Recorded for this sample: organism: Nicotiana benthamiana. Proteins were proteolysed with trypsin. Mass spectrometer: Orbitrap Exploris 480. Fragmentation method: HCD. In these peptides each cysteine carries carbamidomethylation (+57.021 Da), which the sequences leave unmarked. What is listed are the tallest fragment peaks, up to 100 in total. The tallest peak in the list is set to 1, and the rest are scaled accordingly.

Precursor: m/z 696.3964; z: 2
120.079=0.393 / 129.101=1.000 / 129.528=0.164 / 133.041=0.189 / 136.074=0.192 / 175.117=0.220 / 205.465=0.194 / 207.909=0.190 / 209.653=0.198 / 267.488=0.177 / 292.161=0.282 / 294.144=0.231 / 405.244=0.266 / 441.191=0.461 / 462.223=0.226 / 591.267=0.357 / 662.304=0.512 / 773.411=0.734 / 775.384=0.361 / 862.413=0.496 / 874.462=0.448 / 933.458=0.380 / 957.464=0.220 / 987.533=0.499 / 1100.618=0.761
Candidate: YKLITPSVLSDR
ID confidence: good, 90%
Modified residues: none | Formula: C63H106N16O19 | Backbone bonds with an ion: 5 of 11 | Residues whose order the peaks leave open: Y1-K2, P6-D11
Fragment matches:
mz,ion
175.12,y1
773.41,y7
874.46,y8
987.53,y9
1100.62,y10
292.16,b2
405.24,b3
136.07,Y immonium